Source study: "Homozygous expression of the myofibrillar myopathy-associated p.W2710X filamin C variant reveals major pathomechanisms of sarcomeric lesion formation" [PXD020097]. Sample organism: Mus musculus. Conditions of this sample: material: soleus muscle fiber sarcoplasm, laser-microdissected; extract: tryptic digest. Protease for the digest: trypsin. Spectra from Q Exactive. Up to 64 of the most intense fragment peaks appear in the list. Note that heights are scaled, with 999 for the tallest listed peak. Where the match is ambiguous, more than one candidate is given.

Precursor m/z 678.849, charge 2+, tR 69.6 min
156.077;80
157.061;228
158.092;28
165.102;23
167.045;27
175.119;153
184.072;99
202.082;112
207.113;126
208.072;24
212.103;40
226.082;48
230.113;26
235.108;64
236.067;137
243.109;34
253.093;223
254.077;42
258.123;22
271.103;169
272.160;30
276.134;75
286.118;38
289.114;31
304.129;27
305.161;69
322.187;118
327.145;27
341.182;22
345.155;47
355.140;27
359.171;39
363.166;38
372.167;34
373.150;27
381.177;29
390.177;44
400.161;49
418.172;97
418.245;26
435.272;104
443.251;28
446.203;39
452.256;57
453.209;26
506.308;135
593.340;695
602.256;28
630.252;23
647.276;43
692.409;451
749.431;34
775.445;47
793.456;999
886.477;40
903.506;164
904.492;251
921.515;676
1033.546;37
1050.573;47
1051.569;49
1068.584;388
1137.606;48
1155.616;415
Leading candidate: (+57.02)-GSSFQTVSALFR
Probability correct: 0.70
Runners-up: none of these, probability 0.30
Measured neutral mass: 1355.683 Da
Assignments: 793.456 [y7], 593.340 [y5], 921.515 [y8], 692.409 [y6], 1155.616 [y10], 1068.584 [y9], 904.492 [y8-NH3], 271.103 [b3-H2O], 903.506 [y8-H2O], 175.119 [y1], 506.308 [y4], 207.113 [internal SF-CO], 322.187 [y2], 202.082 [b2], 435.272 [y3], 184.072 [b2-H2O], 418.172 [b4-H2O], 276.134 [internal FQ], 305.161 [y2-NH3], 235.108 [internal SF], 452.256 [y8-H2O++], 1051.569 [y9-H2O isotope], 1137.606 [y10-H2O], 1050.573 [y9-H2O], 775.445 [y7-H2O], 345.155 [internal SFQ-H2O], 647.276 [b6-H2O], 212.103 [internal QT-H2O], 363.166 [internal SFQ], 289.114 [b3], 272.160 [internal SAL], 158.092 [y1-NH3], 230.113 [internal QT], 418.245 [y3-NH3]